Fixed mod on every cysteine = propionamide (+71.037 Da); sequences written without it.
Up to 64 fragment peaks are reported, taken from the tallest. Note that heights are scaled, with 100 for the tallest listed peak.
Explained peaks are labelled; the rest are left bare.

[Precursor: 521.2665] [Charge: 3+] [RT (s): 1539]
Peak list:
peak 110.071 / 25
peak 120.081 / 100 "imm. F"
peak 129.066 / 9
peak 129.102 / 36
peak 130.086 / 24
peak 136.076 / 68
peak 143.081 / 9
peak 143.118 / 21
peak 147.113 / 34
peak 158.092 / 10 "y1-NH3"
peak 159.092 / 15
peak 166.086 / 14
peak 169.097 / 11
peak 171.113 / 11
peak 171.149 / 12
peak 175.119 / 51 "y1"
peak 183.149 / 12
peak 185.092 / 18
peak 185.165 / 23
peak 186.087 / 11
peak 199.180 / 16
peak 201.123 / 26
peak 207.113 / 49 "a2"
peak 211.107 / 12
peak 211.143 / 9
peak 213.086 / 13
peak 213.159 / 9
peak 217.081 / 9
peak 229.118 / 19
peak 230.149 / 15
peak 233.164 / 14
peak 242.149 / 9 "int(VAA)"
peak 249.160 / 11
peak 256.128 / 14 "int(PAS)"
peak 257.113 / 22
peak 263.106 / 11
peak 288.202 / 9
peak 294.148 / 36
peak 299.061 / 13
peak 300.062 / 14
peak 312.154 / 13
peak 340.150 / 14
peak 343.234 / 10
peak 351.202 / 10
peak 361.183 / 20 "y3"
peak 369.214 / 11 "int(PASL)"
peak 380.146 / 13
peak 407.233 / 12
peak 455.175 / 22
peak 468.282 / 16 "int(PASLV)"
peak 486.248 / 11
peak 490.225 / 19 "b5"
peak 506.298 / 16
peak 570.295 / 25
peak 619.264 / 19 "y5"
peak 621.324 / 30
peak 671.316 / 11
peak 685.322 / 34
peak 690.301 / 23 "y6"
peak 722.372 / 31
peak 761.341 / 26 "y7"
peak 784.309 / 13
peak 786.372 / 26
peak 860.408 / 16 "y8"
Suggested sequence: SFPASLVVAAEEGER - very high, 99%
Precursor mass error: -0.5 ppm
Share of listed intensity explained: 30%
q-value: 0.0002
Protein: Integrin alpha-IIb (ITGA2B, P08514)
Location: 785-799
Measured neutral mass: 1560.778 Da
Cleavage: one end was not made by the enzyme
Residues whose order the peaks leave open: S1-S5, L6-V7, G13-E14

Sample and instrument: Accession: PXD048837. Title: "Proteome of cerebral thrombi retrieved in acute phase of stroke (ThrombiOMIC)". In terms of species, the sample is from Homo sapiens. Sample details: material: cerebral thrombus; clinical group: acute ischemic stroke with large vessel occlusion; treatment: mechanical thrombectomy; extract: gel portion 130-40 kDa, in-gel tryptic digest. Digestion enzyme: trypsin. Spectra were recorded on Q Exactive using HCD fragmentation.